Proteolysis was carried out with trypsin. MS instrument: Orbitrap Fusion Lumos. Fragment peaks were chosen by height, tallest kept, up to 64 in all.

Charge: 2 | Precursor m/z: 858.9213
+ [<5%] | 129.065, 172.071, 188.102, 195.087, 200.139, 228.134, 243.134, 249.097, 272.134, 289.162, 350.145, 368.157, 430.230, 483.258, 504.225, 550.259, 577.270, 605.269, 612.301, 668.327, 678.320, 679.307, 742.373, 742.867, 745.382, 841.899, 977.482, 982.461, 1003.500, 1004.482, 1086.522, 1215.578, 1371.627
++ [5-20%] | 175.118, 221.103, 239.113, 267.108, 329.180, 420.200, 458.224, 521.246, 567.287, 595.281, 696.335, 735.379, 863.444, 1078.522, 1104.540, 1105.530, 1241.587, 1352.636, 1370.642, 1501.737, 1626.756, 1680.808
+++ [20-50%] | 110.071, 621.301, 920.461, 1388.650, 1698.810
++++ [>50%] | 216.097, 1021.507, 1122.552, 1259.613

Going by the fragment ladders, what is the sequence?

Precursor: m/z 858.9213; charge: 2+; neutral mass: 1715.828 Da.

With water plus a proton (19.018) as the starting point, the y ladder from the C-terminus reads:
y1 175.118: +156.100 = R
y2 289.162: +114.044 = N
y3 420.200: +131.038 = M
y4 521.246: +101.046 = T
y6 735.379: +214.133 = a gap, perhaps L/I + T
y7 863.444: +128.065 = Q
y8 920.461: +57.017 = G
y9 1021.507: +101.046 = T
y10 1122.552: +101.045 = T
y11 1259.613: +137.061 = H
y12 1388.650: +129.037 = E
y13 1501.737: +113.087 = L/I
Spacing between the final y ion and MH+: 215.10 = a gap, perhaps N + T, or Q + S

b-ion ladder, read starting at the N-terminus, from a single proton (1.007):
b2 216.097: +215.090 = a gap, perhaps N + T, or Q + S
b3 329.180: +113.083 = L/I
b4 458.224: +129.044 = E
b5 595.281: +137.057 = H
b6 696.335: +101.054 = T
b(n) 982.461: +286.126 = an unread stretch

Reading, N- to C-terminus: (215.090 Da)LEHTTGQ(214.133 Da)TMNR (unresolved stretches are given as masses). Leu and Ile weigh the same, so both are written L.

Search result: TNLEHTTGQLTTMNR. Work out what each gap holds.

215.090 Da is TN, whose residues add up to 215.091.
214.133 Da is LT, whose residues add up to 214.132.
Peptide mass: 1715.826 Da (calculated).

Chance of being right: 99%
Peak annotations: 110.07 imm H; 175.12 y1; 188.10 a2; 200.14 int(NL-CO); 216.10 b2; 221.10 int(HT-H2O); 228.13 int(NL); 239.11 int(HT); 243.13 int(LE); 249.10 int(EH-H2O); 267.11 int(EH); 272.13 y2-NH3; 289.16 y2; 329.18 b3; 350.15 int(EHT-H2O); 368.16 int(EHT); 420.20 y3; 430.23 a4; 458.22 b4; 504.23 y4-NH3; 521.25 y4; 567.29 a5; 577.27 b5-H2O; 595.28 b5; 605.27 y5-NH3; 621.30 y11-H2O++; 678.32 b6-H2O; 679.31 b6-NH3; 696.34 b6; 735.38 y6; 742.37 y13-H2O++; 742.87 y13-NH3++; 863.44 y7; 920.46 y8; 982.46 b9; 1003.50 y9-H2O; 1004.48 y9-NH3; 1021.51 y9; 1078.52 b10-NH3; 1104.54 y10-H2O; 1105.53 y10-NH3; 1122.55 y10; 1259.61 y11; 1370.64 y12-H2O; 1371.63 y12-NH3; 1388.65 y12; 1501.74 y13